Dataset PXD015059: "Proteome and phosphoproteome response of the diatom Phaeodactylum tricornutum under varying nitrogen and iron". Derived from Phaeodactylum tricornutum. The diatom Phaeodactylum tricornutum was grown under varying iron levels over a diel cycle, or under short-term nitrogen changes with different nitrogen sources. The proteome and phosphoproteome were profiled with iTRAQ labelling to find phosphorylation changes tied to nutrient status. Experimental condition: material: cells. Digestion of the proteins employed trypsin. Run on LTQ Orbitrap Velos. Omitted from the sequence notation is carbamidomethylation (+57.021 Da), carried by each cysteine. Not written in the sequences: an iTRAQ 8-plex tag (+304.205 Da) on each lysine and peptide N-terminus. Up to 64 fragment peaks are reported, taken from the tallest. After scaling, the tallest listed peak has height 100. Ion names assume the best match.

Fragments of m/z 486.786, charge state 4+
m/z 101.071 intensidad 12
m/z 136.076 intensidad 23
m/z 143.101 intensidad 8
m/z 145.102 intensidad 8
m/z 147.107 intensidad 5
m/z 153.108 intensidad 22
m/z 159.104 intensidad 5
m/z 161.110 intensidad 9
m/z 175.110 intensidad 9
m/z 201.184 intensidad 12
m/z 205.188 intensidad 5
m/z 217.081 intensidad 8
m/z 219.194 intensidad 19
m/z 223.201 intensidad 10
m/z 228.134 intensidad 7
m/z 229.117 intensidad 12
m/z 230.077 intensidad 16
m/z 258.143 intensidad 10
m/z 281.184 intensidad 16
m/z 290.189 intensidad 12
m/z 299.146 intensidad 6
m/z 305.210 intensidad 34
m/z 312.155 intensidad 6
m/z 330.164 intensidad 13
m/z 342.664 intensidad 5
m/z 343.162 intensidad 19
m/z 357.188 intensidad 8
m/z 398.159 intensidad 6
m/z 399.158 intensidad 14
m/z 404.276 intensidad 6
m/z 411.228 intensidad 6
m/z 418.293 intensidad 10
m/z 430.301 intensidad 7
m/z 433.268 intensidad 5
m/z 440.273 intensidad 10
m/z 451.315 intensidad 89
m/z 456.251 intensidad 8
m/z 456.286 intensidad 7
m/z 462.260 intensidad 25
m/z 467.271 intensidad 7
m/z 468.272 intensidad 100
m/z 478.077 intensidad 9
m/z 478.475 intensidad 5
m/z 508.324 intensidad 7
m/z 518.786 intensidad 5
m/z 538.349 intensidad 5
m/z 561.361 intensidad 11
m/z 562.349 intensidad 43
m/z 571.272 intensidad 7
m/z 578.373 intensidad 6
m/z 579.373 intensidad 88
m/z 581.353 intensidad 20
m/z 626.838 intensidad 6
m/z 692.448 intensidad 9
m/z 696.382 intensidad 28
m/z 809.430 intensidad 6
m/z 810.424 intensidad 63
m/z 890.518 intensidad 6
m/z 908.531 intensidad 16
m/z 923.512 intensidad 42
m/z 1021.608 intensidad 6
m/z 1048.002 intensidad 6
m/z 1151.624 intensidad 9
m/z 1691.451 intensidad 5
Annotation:
Imm-Q	101.07
Imm-Y	136.08
internal DT	217.08
internal NL	228.13
internal ID	229.12
internal DN	230.08
y2 2+	290.19
whole tag	305.21
internal LDT-H2O	312.16
internal LDT	330.16
a1	440.27
y1	451.32
b1	468.27
y2-H2O	561.36
y2-NH3	562.35
y2	579.37
b2	581.35
y3	692.45
b3	696.38
b4	810.42
y5-H2O	890.52
y5	908.53
b5	923.51
y6	1021.61
b7	1151.62
Matches:
#1 YIDNLLDTIQK, probability 99%
Modifications: only the fixed ones
Molecular formula: C74[13C]14H146N20[15N]2O26
Calculated monoisotopic mass: 1943.1189 Da
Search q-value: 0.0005
Source protein: ATP synthase subunit b', chloroplastic (atpF2, A0T0E8)
Species: Phaeodactylum tricornutum
Neutral mass: 1943.115 Da
Residues whose order the peaks leave open: none